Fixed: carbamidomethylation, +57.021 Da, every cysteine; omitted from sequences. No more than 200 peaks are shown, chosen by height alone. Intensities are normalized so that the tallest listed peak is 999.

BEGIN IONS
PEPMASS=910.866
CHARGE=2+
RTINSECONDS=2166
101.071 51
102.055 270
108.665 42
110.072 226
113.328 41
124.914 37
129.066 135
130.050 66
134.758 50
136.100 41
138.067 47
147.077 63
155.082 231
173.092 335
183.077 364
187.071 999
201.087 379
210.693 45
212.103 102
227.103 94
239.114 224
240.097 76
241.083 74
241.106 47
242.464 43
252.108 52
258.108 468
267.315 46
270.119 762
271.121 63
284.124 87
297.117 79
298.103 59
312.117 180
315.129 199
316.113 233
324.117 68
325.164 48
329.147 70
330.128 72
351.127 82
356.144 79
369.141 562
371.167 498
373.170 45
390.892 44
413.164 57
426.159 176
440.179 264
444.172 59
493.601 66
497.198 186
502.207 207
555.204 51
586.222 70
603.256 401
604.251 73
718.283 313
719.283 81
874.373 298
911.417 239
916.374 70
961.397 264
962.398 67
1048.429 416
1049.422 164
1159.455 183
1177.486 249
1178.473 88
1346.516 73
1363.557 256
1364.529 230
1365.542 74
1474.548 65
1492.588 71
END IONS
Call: EAEGAGEESSGVDTMTHN, high
Modified residues: none | Calculated monoisotopic mass: 1819.7167 Da | Intensity explained: 76% | From protein: Sorting nexin-4 (SNX4, O95219) | Residues: 34-51 | Precursor neutral mass: 1819.717 Da | Residues whose order the peaks leave open: E1-A2, G4-A5, G6-E7, G11-V12, H17-N18
Fragment assignments:
101.071  internal GA-28
102.055  a1
110.072  Imm-H
129.066  internal GA
173.092  a2
183.077  b2-18
187.071  internal EG
201.087  b2
239.114  internal TH
240.097  internal AEG-18
252.108  y2-18
258.108  internal AEG
270.119  y2
271.121  y2 isotope
298.103  internal GEE-18
312.117  b3-18
315.129  internal EGAG
316.113  internal GEE
329.147  internal AEGA
330.128  b3
369.141  b4-18
371.167  y3
373.170  internal GVDT
440.179  b5-18
497.198  b6-18
502.207  y4
586.222  y5-17
603.256  y5
718.283  y6
719.283  y6 isotope
874.373  y8
961.397  y9
962.398  y9 isotope
1048.429  y10
1159.455  y11-18
1177.486  y11
1346.516  y13-17
1363.557  y13

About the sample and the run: Species: Homo sapiens. Method used for fragmentation: HCD.